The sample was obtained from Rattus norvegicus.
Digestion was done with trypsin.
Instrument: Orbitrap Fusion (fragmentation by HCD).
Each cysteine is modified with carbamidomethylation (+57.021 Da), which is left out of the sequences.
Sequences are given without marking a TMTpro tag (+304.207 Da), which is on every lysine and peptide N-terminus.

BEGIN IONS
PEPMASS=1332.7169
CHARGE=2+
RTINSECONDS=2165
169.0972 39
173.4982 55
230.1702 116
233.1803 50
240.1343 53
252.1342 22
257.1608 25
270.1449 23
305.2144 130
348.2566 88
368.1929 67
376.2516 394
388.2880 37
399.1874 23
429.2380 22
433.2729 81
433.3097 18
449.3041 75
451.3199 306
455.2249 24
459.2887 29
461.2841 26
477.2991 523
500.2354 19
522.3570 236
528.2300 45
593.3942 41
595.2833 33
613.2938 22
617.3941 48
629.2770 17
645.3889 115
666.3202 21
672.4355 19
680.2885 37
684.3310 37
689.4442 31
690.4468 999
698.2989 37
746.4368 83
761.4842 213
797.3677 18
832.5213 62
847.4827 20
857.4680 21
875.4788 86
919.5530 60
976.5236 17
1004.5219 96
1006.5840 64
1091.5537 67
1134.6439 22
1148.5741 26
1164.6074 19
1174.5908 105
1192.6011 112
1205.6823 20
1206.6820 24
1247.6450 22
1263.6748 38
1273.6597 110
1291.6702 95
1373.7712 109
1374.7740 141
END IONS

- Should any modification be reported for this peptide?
  No reportable modification.

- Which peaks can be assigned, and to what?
  y1+ +K: 451.32
y2+ +A: 522.36
y3+ +A: 593.39
y4+ +P: 690.45
y5+ +A: 761.48
y6+ +A: 832.52
y7+ +S: 919.55
y8+ +S: 1006.58
y9+ +Q: 1134.64
y10+ +A: 1205.68
y12+ +PA: 1373.77
b1+ +A: 376.25
b2+ +T: 477.30
b4+ +PA: 645.39
b5+ +T: 746.44
b6+ +E: 875.48
b7+ +E: 1004.52
b8+ +S: 1091.55
b9+ +T: 1192.60
b10+ +V: 1291.67
y1-H2O+: 433.31
y4-H2O+: 672.44
b2-H2O+: 459.29
b6-H2O+: 857.47
b9-H2O+: 1174.59
b10-H2O+: 1273.66
a1+: 348.26
a2+: 449.30
a4+: 617.39
a6+: 847.48
a7+: 976.52
a9+: 1164.61
a10+: 1263.67
internal-PA: 169.10
internal-PAA: 240.13
internal-TPA-H2O: 252.13
internal-TPA: 270.14
internal-PAAQ: 368.19
internal-PATE: 399.19
internal-PAAQS: 455.22
internal-PATEE: 528.23
intact tag: 305.21
y10+ M+1: 1206.68
y12+ M+1: 1374.77

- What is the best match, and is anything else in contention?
    ATPATEESTVPAAQSSAAPAAK (confidence 99%)

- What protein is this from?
  CaM kinase-like vesicle-associated protein (Camkv, Q63092), residues 437 to 458.

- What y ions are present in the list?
  y1, y2, y3, y4, y5, y6, y7, y8, y9, y10 and y12.